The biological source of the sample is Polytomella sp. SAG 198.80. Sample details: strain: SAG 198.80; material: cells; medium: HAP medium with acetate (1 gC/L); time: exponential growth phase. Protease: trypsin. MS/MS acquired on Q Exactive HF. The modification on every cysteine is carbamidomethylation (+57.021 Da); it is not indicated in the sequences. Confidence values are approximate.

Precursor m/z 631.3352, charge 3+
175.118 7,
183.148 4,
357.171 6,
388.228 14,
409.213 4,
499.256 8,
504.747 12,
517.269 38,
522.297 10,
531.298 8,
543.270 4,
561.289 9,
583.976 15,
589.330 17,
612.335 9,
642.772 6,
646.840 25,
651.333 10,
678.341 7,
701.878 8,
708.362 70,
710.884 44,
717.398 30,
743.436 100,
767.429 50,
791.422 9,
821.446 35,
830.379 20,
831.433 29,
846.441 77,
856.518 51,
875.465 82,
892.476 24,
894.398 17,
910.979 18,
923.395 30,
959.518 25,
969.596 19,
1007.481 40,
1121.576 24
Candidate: AASELKDGEILLLENVR plus a sodium ion in place of a proton (+21.982 Da), site not determined
P(correct): 90%
Precursor neutral mass: 1890.984 Da
Peaks accounted for:
175.118 7 <y1>,
183.148 4 <?>,
357.171 6 <int. LEN>,
388.228 14 <y3>,
409.213 4 <?>,
499.256 8 <y4-H2O>,
504.747 12 <?>,
517.269 38 <y4>,
522.297 10 <?>,
531.298 8 <?>,
543.270 4 <?>,
561.289 9 <?>,
583.976 15 <y15+++>,
589.330 17 <y10++>,
612.335 9 <?>,
642.772 6 <?>,
646.840 25 <y11++>,
651.333 10 <?>,
678.341 7 <?>,
701.878 8 <y12-H2O++>,
708.362 70 <?>,
710.884 44 <y12++>,
717.398 30 <?>,
743.436 100 <y6>,
767.429 50 <y13++>,
791.422 9 <?>,
821.446 35 <?>,
830.379 20 <?>,
831.433 29 <?>,
846.441 77 <?>,
856.518 51 <y7>,
875.465 82 <y15++>,
892.476 24 <?>,
894.398 17 <?>,
910.979 18 <y16++>,
923.395 30 <b9>,
959.518 25 <?>,
969.596 19 <y8>,
1007.481 40 <?>,
1121.576 24 <?>